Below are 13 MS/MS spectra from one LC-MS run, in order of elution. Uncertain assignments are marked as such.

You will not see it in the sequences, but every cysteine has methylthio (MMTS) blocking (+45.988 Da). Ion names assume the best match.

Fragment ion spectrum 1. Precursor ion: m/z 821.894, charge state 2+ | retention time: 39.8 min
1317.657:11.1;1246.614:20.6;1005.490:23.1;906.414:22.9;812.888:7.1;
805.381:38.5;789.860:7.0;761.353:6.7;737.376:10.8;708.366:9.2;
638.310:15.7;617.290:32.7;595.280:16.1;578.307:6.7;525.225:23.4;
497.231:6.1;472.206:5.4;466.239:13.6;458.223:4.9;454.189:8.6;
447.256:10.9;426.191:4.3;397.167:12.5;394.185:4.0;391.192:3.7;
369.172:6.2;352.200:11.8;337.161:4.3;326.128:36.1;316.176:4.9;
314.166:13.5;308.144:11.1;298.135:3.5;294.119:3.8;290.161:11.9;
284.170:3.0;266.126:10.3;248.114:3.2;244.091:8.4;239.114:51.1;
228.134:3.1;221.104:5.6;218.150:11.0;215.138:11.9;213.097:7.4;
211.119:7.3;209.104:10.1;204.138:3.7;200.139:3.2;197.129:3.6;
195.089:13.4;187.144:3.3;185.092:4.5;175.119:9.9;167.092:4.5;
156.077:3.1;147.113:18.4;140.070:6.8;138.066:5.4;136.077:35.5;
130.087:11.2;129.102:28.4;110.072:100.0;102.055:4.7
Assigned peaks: [(147.113, "y(1)"), (218.150, "y(2)"), (447.256, "y(5)"), (906.414, "y(10)"), (1005.490, "y(11)"), (1246.614, "y(14)"), (1317.657, "y(15)"), (326.128, "b(3)"), (397.167, "b(4)"), (454.189, "b(5)"), (525.225, "b(6)"), (638.310, "b(7)"), (737.376, "b(8)"), (129.102, "y(1)-H2O"), (130.087, "y(1)-NH3"), (200.139, "y(2)-H2O"), (298.135, "a(3)"), (369.172, "a(4)"), (426.191, "a(5)"), (497.231, "a(6)"), (812.888, "parent-H2O++"), (167.092, "GH-CO internal"), (195.089, "GH internal"), (209.104, "HA internal"), (266.126, "GHA internal"), (337.161, "HAGA internal"), (102.055, "imm(E)"), (110.072, "imm(H)")]
Suggested sequence: MGHAGAIVGSADESAAAK
Confidence in the match: high, 99%
Mods: none | Bonds covered: 9 of 17

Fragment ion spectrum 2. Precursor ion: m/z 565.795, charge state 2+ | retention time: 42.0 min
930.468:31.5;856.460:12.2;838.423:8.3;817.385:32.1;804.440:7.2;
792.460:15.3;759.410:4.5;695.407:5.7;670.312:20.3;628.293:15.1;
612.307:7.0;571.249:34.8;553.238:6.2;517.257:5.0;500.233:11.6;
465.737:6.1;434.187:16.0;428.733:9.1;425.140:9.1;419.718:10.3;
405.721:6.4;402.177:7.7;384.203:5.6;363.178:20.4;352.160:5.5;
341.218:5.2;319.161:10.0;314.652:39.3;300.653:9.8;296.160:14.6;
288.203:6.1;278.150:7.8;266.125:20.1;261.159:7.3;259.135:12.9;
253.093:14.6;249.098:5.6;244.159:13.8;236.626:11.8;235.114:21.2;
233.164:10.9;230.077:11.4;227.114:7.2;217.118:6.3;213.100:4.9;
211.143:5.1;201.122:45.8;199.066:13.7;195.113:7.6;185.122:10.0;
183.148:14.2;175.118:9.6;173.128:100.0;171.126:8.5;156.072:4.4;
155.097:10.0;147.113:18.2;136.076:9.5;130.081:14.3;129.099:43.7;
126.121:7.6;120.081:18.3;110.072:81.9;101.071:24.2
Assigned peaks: [(147.113, "y(1)"), (319.161, "y(3)"), (434.187, "y(4)"), (571.249, "y(5)"), (670.312, "y(6)"), (817.385, "y(7)"), (930.468, "y(8)"), (465.737, "y(8)++"), (201.122, "b(2)"), (553.238, "y(5)-H2O"), (173.128, "a(2)"), (233.164, "IF-CO internal"), (253.093, "HD internal"), (261.159, "IF internal"), (352.160, "VHD internal"), (384.203, "FVH internal"), (425.140, "HDGD internal"), (110.072, "imm(H)"), (120.081, "imm(F)")]
Suggested sequence: TVIFVHDGDK
Confidence in the match: high, 99%
Mods: none | Bonds covered: 7 of 9

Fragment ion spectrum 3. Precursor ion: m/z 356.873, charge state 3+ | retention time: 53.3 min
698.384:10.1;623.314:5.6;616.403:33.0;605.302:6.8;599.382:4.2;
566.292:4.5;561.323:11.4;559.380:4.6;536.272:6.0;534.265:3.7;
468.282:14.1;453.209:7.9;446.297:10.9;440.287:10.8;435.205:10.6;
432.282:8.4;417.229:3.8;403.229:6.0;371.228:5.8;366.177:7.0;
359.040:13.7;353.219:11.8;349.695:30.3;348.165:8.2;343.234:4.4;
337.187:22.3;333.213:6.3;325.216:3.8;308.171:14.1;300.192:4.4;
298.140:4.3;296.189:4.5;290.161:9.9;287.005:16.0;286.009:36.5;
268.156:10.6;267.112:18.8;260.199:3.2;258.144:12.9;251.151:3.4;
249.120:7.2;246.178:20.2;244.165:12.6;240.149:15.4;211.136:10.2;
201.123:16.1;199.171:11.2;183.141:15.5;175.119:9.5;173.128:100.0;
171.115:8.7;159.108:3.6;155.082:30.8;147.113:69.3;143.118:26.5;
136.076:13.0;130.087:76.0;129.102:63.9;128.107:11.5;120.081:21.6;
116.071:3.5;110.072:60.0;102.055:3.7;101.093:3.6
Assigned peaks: [(147.113, "y(1)"), (246.178, "y(2)"), (333.213, "y(3)"), (432.282, "y(4)"), (561.323, "y(5)"), (698.384, "y(6)"), (349.695, "y(6)++"), (201.123, "b(2)"), (258.144, "b(3)"), (371.228, "b(4)"), (129.102, "y(1)-H2O"), (130.087, "y(1)-NH3"), (353.219, "b(4)-H2O"), (173.128, "a(2)"), (343.234, "a(4)"), (251.151, "LH internal"), (308.171, "GLH internal"), (348.165, "HEV-H2O internal"), (366.177, "HEV internal"), (453.209, "HEVS internal"), (102.055, "imm(E)"), (110.072, "imm(H)")]
Suggested sequence: SLGLHEVSVK
Confidence in the match: low, 50%
Not ruled out: SLGIHEVSVK (low, 50%)

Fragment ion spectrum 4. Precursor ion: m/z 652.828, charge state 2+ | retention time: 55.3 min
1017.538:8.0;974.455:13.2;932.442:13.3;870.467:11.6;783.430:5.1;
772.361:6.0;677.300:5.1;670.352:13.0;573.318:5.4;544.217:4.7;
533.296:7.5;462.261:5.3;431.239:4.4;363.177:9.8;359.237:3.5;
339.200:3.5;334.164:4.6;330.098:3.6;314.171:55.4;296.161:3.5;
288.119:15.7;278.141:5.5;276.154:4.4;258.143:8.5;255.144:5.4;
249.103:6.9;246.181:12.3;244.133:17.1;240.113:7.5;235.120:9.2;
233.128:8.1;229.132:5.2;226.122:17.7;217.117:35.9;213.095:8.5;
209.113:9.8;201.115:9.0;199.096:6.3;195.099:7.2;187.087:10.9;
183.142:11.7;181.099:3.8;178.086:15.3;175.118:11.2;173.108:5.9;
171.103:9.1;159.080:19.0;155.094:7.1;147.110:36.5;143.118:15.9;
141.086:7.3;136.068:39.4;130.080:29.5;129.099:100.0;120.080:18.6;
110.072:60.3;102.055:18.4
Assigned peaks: [(147.110, "y(1)"), (246.181, "y(2)"), (462.261, "y(4)"), (533.296, "y(5)"), (670.352, "y(6)"), (783.430, "y(7)"), (870.467, "y(8)"), (1017.538, "y(9)"), (288.119, "b(3)"), (772.361, "b(7)"), (102.055, "imm(E)"), (110.072, "imm(H)"), (120.080, "imm(F)")]
Suggested sequence: TGEFSLHASEVK
Confidence in the match: high, 99%
Mods: none | Bonds covered: 8 of 11

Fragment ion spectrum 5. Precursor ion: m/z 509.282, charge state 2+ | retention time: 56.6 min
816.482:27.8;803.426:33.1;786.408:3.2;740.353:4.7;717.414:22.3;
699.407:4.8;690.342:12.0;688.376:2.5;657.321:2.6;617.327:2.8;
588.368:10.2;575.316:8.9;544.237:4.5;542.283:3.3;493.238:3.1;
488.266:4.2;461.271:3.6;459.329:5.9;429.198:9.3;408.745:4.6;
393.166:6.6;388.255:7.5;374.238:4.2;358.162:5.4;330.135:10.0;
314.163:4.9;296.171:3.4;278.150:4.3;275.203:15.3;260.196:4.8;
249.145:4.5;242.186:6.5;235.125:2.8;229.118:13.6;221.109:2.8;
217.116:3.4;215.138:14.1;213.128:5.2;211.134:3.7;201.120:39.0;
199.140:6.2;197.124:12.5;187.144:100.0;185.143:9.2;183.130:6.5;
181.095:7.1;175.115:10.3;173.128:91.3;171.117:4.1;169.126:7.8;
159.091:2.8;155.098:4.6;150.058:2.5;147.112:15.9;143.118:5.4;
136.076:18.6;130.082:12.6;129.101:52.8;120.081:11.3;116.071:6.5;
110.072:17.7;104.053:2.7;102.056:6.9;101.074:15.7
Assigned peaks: [(147.112, "y(1)"), (260.196, "y(2)"), (374.238, "y(3)"), (461.271, "y(4)"), (575.316, "y(5)"), (690.342, "y(6)"), (803.426, "y(7)"), (215.138, "b(2)"), (129.101, "y(1)-H2O"), (242.186, "y(2)-H2O"), (786.408, "y(7)-NH3"), (740.353, "b(7)-H2O"), (187.144, "a(2)")]
Suggested sequence: TILDNSNLK
Confidence in the match: high, 99%
Mods: none | Bonds covered: 7 of 8

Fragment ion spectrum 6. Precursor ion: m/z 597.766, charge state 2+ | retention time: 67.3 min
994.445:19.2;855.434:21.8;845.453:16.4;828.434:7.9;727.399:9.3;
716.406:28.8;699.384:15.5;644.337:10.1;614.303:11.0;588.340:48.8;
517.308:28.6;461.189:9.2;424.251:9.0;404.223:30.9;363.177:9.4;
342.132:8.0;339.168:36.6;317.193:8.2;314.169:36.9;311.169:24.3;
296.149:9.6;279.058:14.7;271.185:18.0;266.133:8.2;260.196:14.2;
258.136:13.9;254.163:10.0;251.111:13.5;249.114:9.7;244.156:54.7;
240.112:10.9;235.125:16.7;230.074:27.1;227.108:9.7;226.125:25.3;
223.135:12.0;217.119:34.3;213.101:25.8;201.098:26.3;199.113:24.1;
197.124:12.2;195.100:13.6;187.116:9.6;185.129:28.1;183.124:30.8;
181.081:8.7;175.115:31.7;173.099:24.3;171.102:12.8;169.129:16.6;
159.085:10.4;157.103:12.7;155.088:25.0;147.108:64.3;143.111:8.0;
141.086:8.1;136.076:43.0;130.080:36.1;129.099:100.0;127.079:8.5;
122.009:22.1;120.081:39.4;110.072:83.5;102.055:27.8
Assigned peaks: [(317.193, "y(3)"), (404.223, "y(4)"), (517.308, "y(5)"), (588.340, "y(6)"), (716.406, "y(7)"), (845.453, "y(8)"), (994.445, "y(9)"), (699.384, "y(7)-NH3"), (828.434, "y(8)-NH3"), (102.055, "a(1)")]
Suggested sequence: EACEQALSAAR
Confidence in the match: high, 99%
Mods: only the fixed ones | Bonds covered: 7 of 10

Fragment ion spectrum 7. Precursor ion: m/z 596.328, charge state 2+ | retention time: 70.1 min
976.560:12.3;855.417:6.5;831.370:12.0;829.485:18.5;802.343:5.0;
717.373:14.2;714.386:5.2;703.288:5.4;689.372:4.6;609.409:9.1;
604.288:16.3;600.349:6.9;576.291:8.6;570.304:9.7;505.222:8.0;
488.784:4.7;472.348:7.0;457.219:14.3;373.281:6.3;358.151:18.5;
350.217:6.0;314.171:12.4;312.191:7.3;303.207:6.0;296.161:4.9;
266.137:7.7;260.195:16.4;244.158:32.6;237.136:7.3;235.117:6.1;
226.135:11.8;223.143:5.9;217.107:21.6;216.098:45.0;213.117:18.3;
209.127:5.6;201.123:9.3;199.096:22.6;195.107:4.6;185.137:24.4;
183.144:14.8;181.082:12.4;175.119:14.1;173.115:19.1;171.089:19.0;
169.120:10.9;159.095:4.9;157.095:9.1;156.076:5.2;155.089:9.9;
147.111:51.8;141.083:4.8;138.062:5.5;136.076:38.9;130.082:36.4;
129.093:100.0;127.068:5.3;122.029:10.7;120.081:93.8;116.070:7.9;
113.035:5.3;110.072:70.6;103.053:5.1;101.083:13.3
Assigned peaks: [(147.111, "y(1)"), (260.195, "y(2)"), (373.281, "y(3)"), (472.348, "y(4)"), (609.409, "y(5)"), (829.485, "y(7)"), (976.560, "y(8)"), (488.784, "y(8)++"), (216.098, "b(2)"), (703.288, "b(6)-NH3"), (802.343, "b(7)-NH3"), (350.217, "HVI internal"), (358.151, "GYH internal"), (457.219, "GYHV internal"), (505.222, "FGYH internal"), (110.072, "imm(H)"), (120.081, "imm(F)"), (136.076, "imm(Y)")]
Suggested sequence: TNFGYHVILK
Confidence in the match: high, 99%
Mods: none | Bonds covered: 7 of 9

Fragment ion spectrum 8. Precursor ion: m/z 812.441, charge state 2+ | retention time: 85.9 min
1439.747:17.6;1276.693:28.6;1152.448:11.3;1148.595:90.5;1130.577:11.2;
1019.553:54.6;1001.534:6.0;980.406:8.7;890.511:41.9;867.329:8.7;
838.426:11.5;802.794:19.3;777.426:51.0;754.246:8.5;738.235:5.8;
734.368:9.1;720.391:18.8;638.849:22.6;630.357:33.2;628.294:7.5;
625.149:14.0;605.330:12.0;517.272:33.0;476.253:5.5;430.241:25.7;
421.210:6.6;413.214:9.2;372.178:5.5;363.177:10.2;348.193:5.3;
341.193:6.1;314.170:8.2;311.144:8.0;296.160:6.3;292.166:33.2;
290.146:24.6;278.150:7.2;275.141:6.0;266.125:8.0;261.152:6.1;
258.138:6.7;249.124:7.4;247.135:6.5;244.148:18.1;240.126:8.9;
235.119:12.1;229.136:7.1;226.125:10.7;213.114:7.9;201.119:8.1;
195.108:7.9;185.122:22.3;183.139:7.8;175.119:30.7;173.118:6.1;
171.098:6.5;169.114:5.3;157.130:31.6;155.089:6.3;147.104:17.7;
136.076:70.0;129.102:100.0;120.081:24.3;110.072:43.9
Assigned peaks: [(175.119, "y(1)"), (430.241, "y(4)"), (517.272, "y(5)"), (630.357, "y(6)"), (777.426, "y(7)"), (890.511, "y(8)"), (1019.553, "y(9)"), (1148.595, "y(10)"), (1276.693, "y(11)"), (638.849, "y(11)++"), (1439.747, "y(12)"), (348.193, "b(3)"), (605.330, "b(5)"), (734.368, "b(6)"), (413.214, "y(4)-NH3"), (1001.534, "y(9)-H2O"), (1130.577, "y(10)-H2O"), (292.166, "YK internal"), (372.178, "EEL internal"), (421.210, "YKE internal"), (120.081, "imm(F)"), (136.076, "imm(Y)")]
Suggested sequence: AIYKEELFLSPASR
Confidence in the match: high, 99%
Mods: none | Bonds covered: 10 of 13

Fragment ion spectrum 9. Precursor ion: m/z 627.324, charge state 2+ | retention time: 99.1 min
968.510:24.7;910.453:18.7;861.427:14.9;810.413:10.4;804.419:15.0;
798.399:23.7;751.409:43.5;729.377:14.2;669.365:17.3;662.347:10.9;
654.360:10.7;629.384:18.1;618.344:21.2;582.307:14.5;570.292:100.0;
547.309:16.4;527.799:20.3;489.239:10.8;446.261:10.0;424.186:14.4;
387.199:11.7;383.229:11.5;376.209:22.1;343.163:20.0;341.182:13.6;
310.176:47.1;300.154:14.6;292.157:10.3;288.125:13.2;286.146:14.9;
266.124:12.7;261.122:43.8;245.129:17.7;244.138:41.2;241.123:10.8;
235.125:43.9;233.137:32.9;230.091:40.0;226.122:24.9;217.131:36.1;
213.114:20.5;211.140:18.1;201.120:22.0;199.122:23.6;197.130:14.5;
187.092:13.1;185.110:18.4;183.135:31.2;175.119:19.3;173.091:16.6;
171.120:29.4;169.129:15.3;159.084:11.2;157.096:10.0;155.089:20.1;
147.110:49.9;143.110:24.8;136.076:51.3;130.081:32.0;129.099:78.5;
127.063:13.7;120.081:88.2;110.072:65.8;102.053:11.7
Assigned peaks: [(147.110, "y(1)"), (310.176, "y(2)"), (570.292, "y(4)"), (669.365, "y(5)"), (798.399, "y(6)"), (968.510, "y(8)"), (343.163, "b(4)"), (300.154, "GIE internal"), (424.186, "PYY internal"), (136.076, "imm(Y)")]
Suggested sequence: GDLGIEVPYYK
Confidence in the match: high, 99%
Mods: none | Bonds covered: 7 of 10

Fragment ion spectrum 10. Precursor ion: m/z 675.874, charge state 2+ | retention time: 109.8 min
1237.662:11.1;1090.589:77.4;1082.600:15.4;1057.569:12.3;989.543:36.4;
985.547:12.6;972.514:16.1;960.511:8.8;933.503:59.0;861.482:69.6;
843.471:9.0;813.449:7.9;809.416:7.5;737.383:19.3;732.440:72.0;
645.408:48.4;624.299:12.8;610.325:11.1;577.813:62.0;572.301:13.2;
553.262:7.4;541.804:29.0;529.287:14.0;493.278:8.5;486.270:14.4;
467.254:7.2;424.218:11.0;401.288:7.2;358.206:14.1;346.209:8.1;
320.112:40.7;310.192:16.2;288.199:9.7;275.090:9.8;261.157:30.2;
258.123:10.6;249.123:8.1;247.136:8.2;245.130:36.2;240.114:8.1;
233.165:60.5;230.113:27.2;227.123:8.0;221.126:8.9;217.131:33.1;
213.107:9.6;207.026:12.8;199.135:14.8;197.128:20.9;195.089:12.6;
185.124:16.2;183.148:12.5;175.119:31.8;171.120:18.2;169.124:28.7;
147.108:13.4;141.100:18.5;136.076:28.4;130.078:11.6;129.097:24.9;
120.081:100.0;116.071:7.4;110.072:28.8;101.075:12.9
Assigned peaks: [(175.119, "y(1)"), (401.288, "y(3)"), (645.408, "y(5)"), (732.440, "y(6)"), (861.482, "y(7)"), (989.543, "y(8)"), (1090.589, "y(9)"), (1237.662, "y(10)"), (261.157, "b(2)"), (358.206, "y(6)-NH3++"), (843.471, "y(7)-H2O"), (972.514, "y(8)-NH3"), (486.270, "y(8)-H2O++"), (610.325, "y(10)-H2O++"), (233.165, "a(2)"), (230.113, "TQ internal"), (245.130, "PF internal"), (249.123, "FT internal"), (120.081, "imm(F)")]
Suggested sequence: IFTQESPFLIR
Confidence in the match: high, 99%
Mods: none | Bonds covered: 8 of 10

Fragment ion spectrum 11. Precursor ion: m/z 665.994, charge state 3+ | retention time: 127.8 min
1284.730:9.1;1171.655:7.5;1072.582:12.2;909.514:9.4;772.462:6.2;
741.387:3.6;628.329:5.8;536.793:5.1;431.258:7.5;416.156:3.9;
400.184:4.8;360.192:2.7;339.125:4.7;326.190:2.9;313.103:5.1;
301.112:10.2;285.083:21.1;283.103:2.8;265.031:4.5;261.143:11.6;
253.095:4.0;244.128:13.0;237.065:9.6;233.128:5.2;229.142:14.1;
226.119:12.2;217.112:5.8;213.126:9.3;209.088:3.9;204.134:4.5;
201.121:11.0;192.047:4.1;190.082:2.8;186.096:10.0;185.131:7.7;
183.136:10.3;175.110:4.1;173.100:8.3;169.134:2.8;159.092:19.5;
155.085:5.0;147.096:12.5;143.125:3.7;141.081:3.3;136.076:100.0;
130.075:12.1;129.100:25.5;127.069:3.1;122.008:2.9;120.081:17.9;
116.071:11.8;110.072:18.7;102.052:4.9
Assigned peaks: [(431.258, "y(4)"), (772.462, "y(7)"), (909.514, "y(8)"), (1072.582, "y(9)"), (536.793, "y(9)++"), (1171.655, "y(10)"), (1284.730, "y(11)"), (244.128, "y(2)-NH3"), (301.112, "DGQ internal"), (400.184, "DGQV internal"), (416.156, "YHD internal"), (110.072, "imm(H)"), (136.076, "imm(Y)")]
Suggested sequence: YCDGQVLVYHDLLGLNK
Confidence in the match: fairly high, 90%
Mods: only the fixed ones | Bonds covered: 6 of 16

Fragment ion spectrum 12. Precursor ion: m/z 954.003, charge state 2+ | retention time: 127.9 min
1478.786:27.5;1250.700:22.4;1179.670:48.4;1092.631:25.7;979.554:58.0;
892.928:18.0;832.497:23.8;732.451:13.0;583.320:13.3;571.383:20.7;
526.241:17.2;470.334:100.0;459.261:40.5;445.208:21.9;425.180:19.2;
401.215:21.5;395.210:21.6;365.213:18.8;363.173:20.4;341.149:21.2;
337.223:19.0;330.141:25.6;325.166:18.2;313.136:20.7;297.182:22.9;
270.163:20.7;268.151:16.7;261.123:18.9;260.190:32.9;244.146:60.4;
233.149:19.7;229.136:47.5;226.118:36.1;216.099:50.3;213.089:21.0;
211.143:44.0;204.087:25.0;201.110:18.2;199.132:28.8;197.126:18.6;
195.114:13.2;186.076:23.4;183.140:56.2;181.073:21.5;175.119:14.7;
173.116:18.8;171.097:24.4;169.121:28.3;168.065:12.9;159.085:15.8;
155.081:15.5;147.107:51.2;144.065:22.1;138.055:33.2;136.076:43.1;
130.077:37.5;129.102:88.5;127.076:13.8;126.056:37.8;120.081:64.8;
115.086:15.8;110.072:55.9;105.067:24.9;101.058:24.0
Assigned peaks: [(470.334, "y(4)"), (571.383, "y(5)"), (832.497, "y(7)"), (979.554, "y(8)"), (1092.631, "y(9)"), (1179.670, "y(10)"), (1250.700, "y(11)"), (1478.786, "y(13)"), (216.099, "b(2)"), (330.141, "b(4)"), (129.102, "y(1)-H2O"), (120.081, "imm(F)")]
Suggested sequence: SQGGVNNASIFFNTPLIK
Confidence in the match: high, 99%
Mods: none | Bonds covered: 10 of 17

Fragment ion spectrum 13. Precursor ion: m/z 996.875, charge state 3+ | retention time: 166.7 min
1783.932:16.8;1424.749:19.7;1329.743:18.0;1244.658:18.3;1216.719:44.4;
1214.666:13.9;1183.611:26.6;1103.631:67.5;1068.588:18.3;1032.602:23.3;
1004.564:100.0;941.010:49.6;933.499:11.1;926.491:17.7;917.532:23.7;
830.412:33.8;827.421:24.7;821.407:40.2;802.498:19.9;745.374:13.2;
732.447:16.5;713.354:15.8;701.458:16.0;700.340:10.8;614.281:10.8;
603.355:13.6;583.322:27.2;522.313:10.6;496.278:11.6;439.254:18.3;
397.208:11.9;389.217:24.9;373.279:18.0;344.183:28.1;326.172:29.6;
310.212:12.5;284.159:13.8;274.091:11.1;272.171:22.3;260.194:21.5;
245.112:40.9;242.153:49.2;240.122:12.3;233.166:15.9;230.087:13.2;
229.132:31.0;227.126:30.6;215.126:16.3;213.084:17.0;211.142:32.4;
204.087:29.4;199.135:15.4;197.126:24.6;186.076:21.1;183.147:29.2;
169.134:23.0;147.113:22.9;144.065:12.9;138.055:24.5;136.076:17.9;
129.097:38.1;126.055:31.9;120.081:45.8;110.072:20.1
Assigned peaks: [(147.113, "y(1)"), (260.194, "y(2)"), (373.279, "y(3)"), (701.458, "y(7)"), (802.498, "y(8)"), (917.532, "y(9)"), (1004.564, "y(10)"), (1103.631, "y(11)"), (1216.719, "y(12)"), (242.153, "b(3)"), (389.217, "b(4)"), (1214.666, "b(11)"), (830.412, "b(15)++"), (713.354, "b(7)-H2O"), (827.421, "b(8)-NH3"), (821.407, "b(15)-H2O++"), (120.081, "imm(F)")]
Suggested sequence: GAIFLNDIEKLDDNTLLVSDTGTGLILK
Confidence in the match: fairly high, 90%
Mods: none | Bonds covered: 13 of 27

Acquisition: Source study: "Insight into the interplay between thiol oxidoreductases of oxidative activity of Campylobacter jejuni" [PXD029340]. The biological source of the sample is Campylobacter jejuni subsp. jejuni 81116. Periplasmic extracts (TSE osmotic shock), TCA precipitation, TCEP reduction, MMTS blocking, trypsin digestion, Oasis SPE; nanoAcquity UPLC BEH C18 (160 min ACN gradient) coupled to Q Exactive; pooled samples also measured in three m/z ranges. Conditions of this sample: strain: 81116; genome: CP000814; material: cells; extract: periplasmic proteins (osmotic shock, TCA precipitation); medium: BHI with 5% fetal bovine serum; time: 16-18 h; setting: microaerobic, 37 °C. The proteins had been digested by trypsin. Measurements were performed with Q Exactive as the instrument.